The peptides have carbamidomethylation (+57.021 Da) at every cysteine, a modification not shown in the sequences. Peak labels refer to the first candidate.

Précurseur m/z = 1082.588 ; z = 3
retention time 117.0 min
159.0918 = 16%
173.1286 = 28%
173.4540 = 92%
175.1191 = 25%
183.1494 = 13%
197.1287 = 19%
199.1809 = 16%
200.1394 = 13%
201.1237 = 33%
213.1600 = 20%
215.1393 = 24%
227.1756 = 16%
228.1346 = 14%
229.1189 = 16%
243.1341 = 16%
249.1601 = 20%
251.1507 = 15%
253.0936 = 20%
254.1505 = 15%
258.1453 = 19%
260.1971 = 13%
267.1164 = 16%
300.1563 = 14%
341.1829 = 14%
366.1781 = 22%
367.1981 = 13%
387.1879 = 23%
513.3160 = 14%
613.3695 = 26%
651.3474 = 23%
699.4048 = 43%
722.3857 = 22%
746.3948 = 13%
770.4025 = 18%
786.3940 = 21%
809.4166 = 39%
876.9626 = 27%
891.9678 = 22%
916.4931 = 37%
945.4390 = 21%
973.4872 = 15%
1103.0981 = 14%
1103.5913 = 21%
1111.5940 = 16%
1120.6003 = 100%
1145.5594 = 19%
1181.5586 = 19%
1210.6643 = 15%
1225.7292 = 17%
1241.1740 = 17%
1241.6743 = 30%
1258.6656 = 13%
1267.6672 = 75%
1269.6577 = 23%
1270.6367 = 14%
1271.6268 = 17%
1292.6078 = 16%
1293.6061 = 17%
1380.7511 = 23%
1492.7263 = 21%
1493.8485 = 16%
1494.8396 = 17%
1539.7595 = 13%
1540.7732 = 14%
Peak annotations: 1120.6003 -> y11; 1267.6672 -> y12; 699.4048 -> b7; 809.4166 -> y8; 201.1237 -> b2; 173.1286 -> a2; 876.9626 -> b18^2; 1380.7511 -> y13; 387.1879 -> b4; 651.3474 -> y6; 722.3857 -> y7; 1103.5913 -> b22-H2O^2 iso1; 258.1453 -> b3; 770.4025 -> b16^2; 1494.8396 -> y14 iso1; 1111.5940 -> b11; 1493.8485 -> y14; 1210.6643 -> b12; 1103.0981 -> b22-H2O^2; 300.1563 -> int. IGE; 367.1981 -> y3
ID: SIGEIKAPLSDVSGNANVLIFPTLSAGNIGYK (strong, 90%)
Modifications: none
Chemical formula: C146H237N37O46
Monoisotopic mass: 3244.7343 Da
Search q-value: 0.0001
Organism: Fusobacterium nucleatum
Measured neutral mass: 3244.742 Da

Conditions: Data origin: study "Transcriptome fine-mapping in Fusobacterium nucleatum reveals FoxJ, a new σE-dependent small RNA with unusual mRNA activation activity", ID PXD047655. Source organism: Fusobacterium nucleatum subsp. nucleatum ATCC 23726. Recorded for this sample: strain: ATCC 23726; material: cells; genome: NZ_CP028109.1. enzyme=trypsin. The fragmentation method was HCD, and the measurements were made on Orbitrap Fusion.